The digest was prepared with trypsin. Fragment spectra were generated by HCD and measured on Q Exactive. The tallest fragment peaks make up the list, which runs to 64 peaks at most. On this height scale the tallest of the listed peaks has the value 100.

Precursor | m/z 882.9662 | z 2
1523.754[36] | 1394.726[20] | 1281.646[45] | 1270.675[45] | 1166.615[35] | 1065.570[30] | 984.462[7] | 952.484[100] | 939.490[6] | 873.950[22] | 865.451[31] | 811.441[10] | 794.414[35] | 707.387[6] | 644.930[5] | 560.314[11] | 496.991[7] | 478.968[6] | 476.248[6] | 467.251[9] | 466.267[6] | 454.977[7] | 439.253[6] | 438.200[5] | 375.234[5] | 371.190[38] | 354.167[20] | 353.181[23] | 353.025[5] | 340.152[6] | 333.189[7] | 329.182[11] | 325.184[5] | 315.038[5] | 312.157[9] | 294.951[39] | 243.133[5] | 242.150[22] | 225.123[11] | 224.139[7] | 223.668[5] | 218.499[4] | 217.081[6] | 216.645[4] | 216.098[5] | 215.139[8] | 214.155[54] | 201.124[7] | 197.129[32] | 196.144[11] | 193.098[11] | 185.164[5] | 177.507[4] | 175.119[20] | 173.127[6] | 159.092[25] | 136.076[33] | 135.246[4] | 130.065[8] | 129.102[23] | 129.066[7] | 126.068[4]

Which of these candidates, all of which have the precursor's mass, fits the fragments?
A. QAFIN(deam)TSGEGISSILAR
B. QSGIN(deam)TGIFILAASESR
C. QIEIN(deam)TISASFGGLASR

C = QIEIN(deam)TISASFGGLASR. The b and y ion matches total 1 for A, 2 for B and 14 for C.

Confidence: 0.99
Interpreted peaks:
* 173.127 = int IS-CO
* 175.119 = y1
* 197.129 = int TI-H2O
* 201.124 = int IS
* 214.155 = a2
* 215.139 = int TI
* 217.081 = int N(deam)T
* 224.139 = b2-H2O
* 225.123 = b2-NH3
* 242.150 = b2
* 243.133 = int IE
* 329.182 = int GLAS
* 333.189 = y3
* 353.181 = b3-H2O
* 354.167 = b3-NH3
* 371.190 = b3
* 466.267 = b4-H2O
* 467.251 = b4-NH3
* 560.314 = y6
* 707.387 = y7
* 794.414 = y8
* 865.451 = y9
* 873.950 = precursor-H2O²⁺
* 952.484 = y10
* 1065.570 = y11
* 1166.615 = y12
* 1281.646 = y13
* 1394.726 = y14
* 1523.754 = y15